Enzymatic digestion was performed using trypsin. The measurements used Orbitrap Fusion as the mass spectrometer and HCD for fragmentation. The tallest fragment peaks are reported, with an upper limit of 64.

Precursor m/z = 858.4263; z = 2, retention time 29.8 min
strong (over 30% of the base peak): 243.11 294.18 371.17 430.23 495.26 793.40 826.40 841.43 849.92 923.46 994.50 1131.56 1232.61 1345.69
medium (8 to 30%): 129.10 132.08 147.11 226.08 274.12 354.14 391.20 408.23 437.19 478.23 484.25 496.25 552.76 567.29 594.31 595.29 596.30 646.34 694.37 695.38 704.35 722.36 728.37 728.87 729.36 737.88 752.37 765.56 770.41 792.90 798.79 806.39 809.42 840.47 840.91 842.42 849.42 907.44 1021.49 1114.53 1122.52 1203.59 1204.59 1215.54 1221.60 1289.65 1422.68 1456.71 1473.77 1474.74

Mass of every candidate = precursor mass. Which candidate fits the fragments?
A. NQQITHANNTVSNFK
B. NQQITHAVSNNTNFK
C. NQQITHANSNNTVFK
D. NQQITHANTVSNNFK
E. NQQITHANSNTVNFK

A; NQQITHANNTVSNFK. Ion matches (b and y): 20 for A, 15 for B, 16 for C, 17 for D and 17 for E.

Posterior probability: 0.90
Annotated peaks: 1232.61 y11, 371.17 b3, 849.92 parent-NH3^2, 243.11 b2, 1131.56 y10, 495.26 y4, 994.50 y9, 1345.69 y12, 294.18 y2, 923.46 y8, 793.40 b7, 129.10 y1-H2O, 484.25 b4, 147.11 y1, 728.87 y13-NH3^2, 849.42 parent-H2O^2, 437.19 int(HANN), 408.23 y3, 1221.60 b11, 226.08 b2-NH3, 354.14 b3-NH3, 1204.59 b11-H2O isotope, 695.38 y6, 1422.68 b13, 722.36 b6, 728.37 y13-H2O^2, 1203.59 b11-H2O, 478.23 y4-NH3, 907.44 b8, 552.76 b10-H2O^2, 704.35 b6-H2O, 1021.49 b9, 809.42 y7, 1114.53 y10-NH3, 792.90 y14-NH3^2, 694.37 a6, 391.20 y3-NH3, 567.29 b5-H2O, 1456.71 y13-NH3